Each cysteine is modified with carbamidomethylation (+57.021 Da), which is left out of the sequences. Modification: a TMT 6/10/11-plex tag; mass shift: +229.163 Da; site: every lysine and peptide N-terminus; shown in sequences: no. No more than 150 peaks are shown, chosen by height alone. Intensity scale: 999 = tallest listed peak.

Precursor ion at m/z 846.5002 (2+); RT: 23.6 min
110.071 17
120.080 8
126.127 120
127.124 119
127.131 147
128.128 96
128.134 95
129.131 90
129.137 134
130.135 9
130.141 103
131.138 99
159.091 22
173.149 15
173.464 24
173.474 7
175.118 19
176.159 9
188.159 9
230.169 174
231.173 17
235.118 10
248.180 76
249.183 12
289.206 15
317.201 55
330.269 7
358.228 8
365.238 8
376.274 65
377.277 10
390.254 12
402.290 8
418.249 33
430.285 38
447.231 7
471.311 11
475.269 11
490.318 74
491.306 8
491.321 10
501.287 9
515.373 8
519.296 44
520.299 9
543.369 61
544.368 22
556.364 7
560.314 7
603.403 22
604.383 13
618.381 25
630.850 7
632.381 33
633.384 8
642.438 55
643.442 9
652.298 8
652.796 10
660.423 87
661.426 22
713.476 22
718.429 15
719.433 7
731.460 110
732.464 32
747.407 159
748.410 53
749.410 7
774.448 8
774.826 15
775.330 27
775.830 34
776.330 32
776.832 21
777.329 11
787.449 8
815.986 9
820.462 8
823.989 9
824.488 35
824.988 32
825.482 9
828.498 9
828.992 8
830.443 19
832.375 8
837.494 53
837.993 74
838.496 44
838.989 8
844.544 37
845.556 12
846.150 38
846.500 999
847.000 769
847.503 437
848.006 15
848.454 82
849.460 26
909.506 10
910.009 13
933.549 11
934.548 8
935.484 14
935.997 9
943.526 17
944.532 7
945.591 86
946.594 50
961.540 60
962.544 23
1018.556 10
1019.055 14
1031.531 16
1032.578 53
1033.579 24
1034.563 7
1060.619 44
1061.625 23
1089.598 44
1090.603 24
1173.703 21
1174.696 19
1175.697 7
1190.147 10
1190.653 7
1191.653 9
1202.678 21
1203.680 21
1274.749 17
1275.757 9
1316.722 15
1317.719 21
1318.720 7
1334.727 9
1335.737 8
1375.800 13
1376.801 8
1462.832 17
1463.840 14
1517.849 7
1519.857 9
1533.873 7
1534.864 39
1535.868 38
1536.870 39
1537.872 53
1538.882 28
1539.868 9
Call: STTLDTIAGINK
Conf.: 99%
Formula: C68[13C]8H132N16[15N]2O24 | Calculated mass: 1690.9871 Da | Mass error: -0.7 ppm | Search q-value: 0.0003 | Taxon: Chaetomium thermophilum | Precursor neutral mass: 1690.986 Da | Order not shown by the fragments: none
Identified fragments: p++ at 846.500, p++ isotope at 847.000, p++ 2nd isotope at 847.503, tag ion at 230.169, b5 at 747.407, tag reporter at 127.131, tag reporter at 129.137, tag reporter at 126.127, tag reporter at 127.124, y5 at 731.460, tag reporter at 130.141, tag reporter at 131.138, tag reporter at 128.128, tag reporter at 128.134, tag reporter at 129.131, y4 at 660.423, y7 at 945.591, b6 at 848.454, p-NH3++ at 837.993, y2 at 490.318, y1 at 376.274, b7 at 961.540, b1 at 317.201, b8 at 1032.578, p-H2O++ at 837.494, b5 isotope at 748.410, y7 isotope at 946.594, b3 at 519.296, b9 at 1089.598, p-NH3++ isotope at 838.496, y8 at 1060.619, y6 at 844.544, b4 at 632.381, b2 at 418.249, y5 isotope at 732.464, b6 isotope at 849.460, b9 isotope at 1090.603, b8 isotope at 1033.579, b7 isotope at 962.544, y8 isotope at 1061.625, y4 isotope at 661.426, y3 at 603.403, b10 isotope at 1203.680, b10 at 1202.678, y9 at 1173.703, b11 isotope at 1317.719, y9 isotope at 1174.696, b6-H2O at 830.443, b7-H2O at 943.526, y10 at 1274.749, tag ion isotope at 231.173, a1 at 289.206, p++ 3rd isotope at 848.006, b11 at 1316.722, y11 at 1375.800, a4 at 604.383, a2 at 390.254, a7 at 933.549, y1 isotope at 377.277, y2 isotope at 491.321, tag reporter at 130.135, y10 isotope at 1275.757, b3 isotope at 520.299, b3-H2O at 501.287, a7 isotope at 934.548, y11 isotope at 1376.801, a6 at 820.462, a3 at 491.306, b4 isotope at 633.384, b7-H2O isotope at 944.532, b5 2nd isotope at 749.410, b11 2nd isotope at 1318.720, y9 2nd isotope at 1175.697

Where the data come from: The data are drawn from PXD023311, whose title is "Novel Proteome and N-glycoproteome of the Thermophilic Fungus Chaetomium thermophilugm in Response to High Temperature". organism=Thermochaetoides thermophila. Experimental condition: strain: CGMCC 3.17990; material: mycelium; medium: CCM medium; time: 3 days growth; temperature: 30, 50 and 55 °C mixed in one TMT set; fraction: 11. Protein cleavage by trypsin. How were the spectra acquired? On Q Exactive Plus, using HCD.